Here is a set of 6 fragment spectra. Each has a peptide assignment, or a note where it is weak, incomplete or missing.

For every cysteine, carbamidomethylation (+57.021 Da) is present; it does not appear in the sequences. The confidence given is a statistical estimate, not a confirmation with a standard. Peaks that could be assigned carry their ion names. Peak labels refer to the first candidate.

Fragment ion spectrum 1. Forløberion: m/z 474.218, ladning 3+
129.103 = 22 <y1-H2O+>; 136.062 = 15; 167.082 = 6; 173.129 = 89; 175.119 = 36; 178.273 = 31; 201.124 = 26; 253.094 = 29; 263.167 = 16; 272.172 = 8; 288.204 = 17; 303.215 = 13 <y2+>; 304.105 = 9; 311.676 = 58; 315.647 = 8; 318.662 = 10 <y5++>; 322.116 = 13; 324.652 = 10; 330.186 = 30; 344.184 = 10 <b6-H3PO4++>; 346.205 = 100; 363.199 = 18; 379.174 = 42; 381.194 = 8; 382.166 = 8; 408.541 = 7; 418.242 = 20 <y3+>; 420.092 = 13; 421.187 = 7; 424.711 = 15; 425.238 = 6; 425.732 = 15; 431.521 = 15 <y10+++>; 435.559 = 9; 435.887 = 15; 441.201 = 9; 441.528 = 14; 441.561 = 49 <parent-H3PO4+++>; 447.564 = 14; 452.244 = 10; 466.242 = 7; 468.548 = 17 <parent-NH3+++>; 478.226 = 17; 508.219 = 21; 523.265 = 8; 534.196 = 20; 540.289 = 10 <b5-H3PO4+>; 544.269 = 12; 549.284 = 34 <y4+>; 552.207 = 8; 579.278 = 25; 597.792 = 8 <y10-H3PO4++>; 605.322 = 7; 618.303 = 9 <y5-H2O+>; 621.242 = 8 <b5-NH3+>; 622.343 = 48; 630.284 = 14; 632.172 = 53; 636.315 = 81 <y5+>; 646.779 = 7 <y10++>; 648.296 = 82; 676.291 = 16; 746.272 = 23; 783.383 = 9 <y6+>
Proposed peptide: KRS[+79.9663]EGFSMDRK
Confidence: very high, 99%

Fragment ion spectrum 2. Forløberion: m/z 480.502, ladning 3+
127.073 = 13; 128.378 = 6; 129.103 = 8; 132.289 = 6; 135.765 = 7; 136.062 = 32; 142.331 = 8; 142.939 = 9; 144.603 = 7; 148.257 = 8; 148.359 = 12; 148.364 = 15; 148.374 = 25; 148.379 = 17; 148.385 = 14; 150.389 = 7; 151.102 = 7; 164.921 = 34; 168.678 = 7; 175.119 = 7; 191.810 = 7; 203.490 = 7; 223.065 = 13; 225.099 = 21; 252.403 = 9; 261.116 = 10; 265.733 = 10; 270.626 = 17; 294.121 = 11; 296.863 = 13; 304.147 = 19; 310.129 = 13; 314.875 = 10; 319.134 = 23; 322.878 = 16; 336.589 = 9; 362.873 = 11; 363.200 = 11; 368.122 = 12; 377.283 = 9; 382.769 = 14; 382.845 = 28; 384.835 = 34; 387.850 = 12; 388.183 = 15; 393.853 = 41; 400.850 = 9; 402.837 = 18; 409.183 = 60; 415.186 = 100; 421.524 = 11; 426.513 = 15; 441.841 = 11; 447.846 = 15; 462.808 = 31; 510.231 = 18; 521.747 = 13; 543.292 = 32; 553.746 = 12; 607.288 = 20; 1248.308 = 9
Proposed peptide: not identified

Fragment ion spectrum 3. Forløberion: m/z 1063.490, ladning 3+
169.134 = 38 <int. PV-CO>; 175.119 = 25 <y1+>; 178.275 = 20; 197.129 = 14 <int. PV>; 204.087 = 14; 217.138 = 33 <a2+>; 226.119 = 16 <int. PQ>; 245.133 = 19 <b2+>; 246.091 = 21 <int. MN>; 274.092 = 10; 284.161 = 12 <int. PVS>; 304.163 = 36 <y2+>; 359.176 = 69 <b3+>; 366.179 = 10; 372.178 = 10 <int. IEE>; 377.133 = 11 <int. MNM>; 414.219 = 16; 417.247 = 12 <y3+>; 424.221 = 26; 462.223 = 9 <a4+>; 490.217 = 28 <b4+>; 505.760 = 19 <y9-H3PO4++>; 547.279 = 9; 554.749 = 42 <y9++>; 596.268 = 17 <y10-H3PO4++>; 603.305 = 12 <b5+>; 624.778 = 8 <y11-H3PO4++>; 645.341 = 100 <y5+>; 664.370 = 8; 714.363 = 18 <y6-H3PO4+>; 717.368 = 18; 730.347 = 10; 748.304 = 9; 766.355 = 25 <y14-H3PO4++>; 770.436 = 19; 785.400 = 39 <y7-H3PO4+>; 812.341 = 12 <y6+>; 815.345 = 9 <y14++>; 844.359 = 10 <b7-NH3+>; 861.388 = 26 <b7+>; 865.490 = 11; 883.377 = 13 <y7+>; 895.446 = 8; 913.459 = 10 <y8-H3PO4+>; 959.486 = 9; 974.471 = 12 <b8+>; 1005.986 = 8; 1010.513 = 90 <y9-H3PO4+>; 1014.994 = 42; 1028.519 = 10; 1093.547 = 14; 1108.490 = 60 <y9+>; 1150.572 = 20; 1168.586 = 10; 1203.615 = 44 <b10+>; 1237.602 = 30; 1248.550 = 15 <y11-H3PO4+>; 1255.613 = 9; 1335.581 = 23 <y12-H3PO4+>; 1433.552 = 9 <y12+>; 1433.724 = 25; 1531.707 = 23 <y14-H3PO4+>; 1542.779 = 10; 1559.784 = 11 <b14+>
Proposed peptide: IMNMIEEIKTPASTPVSGT[+79.9663]PQAS[+79.9663]PMIER
Confidence: high, 85%
Also possible: IMNMIEEIKTPASTPVS[+79.9663]GTPQAS[+79.9663]PMIER (very low, 15%)

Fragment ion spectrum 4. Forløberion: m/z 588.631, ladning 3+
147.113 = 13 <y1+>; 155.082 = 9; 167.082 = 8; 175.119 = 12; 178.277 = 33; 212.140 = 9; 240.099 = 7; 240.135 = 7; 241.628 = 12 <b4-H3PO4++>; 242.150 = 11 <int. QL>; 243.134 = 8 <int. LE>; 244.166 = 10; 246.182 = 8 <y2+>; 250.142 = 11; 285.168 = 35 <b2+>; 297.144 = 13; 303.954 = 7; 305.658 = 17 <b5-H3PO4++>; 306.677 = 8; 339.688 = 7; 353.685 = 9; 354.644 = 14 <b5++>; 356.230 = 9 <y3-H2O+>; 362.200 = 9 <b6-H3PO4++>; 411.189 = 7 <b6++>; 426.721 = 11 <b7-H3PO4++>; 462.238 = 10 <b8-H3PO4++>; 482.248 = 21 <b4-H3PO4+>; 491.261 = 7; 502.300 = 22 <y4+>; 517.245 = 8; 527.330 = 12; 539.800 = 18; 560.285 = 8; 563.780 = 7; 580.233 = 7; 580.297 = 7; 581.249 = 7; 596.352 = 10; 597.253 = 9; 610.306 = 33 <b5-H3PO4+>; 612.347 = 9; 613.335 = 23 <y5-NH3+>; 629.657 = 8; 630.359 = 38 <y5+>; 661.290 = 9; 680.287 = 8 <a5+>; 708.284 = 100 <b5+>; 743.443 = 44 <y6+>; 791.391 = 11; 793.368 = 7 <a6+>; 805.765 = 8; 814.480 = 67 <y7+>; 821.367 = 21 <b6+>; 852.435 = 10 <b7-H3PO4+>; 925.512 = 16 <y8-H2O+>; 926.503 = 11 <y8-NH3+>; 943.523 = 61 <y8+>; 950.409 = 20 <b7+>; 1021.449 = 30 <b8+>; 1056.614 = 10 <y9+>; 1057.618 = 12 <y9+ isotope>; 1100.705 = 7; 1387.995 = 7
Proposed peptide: RQS[+79.9663]QQLEALQQQVK
Confidence: very high, 99%

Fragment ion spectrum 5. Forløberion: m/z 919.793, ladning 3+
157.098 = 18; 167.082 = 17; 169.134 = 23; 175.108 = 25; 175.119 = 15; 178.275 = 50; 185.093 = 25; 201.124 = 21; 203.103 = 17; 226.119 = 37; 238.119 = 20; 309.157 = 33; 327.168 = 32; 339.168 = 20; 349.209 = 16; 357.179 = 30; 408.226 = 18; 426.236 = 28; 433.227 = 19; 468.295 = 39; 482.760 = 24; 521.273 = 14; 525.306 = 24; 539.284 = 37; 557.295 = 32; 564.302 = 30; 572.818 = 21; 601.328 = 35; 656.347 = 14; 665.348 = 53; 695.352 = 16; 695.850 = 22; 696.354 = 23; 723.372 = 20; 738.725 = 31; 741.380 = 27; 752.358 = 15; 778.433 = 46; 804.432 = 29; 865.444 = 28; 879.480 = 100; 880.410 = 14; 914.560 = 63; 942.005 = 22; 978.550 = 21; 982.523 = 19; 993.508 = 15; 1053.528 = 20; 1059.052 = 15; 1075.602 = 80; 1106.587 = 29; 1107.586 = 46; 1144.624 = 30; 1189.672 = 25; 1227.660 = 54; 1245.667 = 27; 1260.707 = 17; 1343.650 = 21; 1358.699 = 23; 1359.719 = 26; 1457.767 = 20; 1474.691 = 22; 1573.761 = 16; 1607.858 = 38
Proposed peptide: not identified

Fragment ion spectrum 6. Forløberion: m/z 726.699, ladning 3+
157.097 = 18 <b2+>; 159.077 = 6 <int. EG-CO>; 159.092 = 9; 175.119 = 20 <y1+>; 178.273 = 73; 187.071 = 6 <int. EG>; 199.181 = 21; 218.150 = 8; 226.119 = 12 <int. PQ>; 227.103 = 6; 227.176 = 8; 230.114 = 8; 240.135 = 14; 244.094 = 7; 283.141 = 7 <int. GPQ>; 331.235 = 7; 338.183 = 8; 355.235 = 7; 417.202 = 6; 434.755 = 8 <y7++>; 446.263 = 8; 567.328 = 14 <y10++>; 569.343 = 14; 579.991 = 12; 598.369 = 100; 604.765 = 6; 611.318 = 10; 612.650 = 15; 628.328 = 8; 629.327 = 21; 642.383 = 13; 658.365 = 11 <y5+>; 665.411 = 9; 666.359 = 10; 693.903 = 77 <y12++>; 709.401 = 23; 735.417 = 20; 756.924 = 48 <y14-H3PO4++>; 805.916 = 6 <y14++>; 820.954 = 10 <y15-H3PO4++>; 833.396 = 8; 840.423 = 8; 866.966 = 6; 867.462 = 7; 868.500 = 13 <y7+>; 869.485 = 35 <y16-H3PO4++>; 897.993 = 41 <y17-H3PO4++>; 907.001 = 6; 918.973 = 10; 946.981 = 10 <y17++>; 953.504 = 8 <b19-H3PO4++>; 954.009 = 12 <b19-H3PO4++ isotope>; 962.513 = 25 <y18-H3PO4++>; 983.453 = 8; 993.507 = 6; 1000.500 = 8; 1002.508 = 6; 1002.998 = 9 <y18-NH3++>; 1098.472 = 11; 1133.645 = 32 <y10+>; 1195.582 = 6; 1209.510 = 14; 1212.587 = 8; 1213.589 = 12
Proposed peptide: GVEGPQGS[+79.9663]PRPPAPIQQLNR
Confidence: very high, 99%

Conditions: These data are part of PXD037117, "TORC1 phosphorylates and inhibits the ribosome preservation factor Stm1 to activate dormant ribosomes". Organisms in this study: Saccharomyces cerevisiae and Homo sapiens. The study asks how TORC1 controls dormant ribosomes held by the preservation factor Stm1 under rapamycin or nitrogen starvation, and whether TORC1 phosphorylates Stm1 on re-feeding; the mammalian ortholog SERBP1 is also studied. Acquisition was done on Orbitrap Fusion Lumos.